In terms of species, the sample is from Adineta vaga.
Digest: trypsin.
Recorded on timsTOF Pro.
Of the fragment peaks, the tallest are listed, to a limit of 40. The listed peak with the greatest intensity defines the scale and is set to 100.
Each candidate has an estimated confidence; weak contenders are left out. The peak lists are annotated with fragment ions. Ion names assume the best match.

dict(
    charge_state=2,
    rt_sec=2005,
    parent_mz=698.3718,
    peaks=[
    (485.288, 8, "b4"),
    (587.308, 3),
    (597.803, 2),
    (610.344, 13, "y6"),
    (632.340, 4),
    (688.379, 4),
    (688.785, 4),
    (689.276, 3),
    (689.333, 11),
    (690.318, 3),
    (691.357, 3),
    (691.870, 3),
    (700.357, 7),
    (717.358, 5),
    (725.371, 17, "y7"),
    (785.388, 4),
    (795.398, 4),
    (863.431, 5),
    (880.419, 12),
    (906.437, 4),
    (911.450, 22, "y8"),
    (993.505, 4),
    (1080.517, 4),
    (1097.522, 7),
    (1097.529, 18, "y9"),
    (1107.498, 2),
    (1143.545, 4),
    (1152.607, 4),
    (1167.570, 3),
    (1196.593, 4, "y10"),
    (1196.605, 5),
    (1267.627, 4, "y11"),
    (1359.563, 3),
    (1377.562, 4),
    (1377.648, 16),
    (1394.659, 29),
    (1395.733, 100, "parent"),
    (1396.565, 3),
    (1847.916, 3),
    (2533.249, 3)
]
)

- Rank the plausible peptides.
  KAVWWDGGIHAR (high)